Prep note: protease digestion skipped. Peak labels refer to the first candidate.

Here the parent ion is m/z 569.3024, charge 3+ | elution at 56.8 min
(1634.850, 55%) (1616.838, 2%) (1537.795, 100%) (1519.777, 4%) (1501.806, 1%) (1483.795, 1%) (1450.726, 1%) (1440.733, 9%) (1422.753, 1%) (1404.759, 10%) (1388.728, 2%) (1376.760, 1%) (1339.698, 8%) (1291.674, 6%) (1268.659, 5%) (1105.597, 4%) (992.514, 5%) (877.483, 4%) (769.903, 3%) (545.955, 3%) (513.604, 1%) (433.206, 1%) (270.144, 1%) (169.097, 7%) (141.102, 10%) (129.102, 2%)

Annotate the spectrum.
a2 141.102
b2 169.097
internal PTA 270.144
internal PTAY 433.206
y7 877.483
y8 992.514
y9 1105.597
y10 1268.659
y11 1339.698
y12 1440.733
y13-H2O 1519.777
y13 1537.795
y14-H2O 1616.838
y14 1634.850

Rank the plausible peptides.
APPTAYIDFARQKLD
Confidence: confident

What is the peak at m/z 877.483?
For m/z 877.483, the assignment is y7: the last 7 residues (FARQKLD), charge 1+.

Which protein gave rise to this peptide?
Triosephosphate isomerase (TPI1, Q5E956), residues 43 to 57.

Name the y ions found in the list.
y7, y8, y9, y10, y11, y12, y13 and y14.